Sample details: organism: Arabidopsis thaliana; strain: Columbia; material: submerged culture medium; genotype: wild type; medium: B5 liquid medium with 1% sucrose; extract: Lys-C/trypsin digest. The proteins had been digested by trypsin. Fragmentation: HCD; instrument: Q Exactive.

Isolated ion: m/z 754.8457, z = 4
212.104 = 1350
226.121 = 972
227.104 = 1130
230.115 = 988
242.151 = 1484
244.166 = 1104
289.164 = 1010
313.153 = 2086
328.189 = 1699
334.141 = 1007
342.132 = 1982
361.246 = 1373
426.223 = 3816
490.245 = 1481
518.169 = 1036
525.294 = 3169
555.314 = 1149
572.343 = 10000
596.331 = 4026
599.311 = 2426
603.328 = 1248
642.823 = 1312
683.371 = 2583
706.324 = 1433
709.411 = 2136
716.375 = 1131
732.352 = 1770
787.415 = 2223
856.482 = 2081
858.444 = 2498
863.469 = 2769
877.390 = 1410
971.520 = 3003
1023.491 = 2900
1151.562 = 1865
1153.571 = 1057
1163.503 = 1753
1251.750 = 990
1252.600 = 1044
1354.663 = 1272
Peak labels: 361.246 y3; 572.343 y5; 863.469 y7; 1023.491 y8; 1151.562 y10; 1252.600 y11; 328.189 b3; 706.324 b6; 877.390 b9; 555.314 y5-NH3; 683.371 y6-NH3; 732.352 y13-H2O^2; 212.104 int TGA-H2O; 230.115 int TGA; 313.153 int PNT; 334.141 int DFA
Sequence: VIDFAC[+57.0215]GGGADC[+57.0215]AQIQTTGAC[+57.0215]YQPNTLK
Est. probability: 0.90
Formula: C126H198N36O44S3 | Precursor error: +0.4 ppm | Bonds covered: 9 of 27 | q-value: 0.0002 | Observed mass: 3015.354 Da | Residues whose order the peaks leave open: V1-D3, F4-C6, A10-T17, G19-A20, Y22-Q23, P24-N25, T26-K28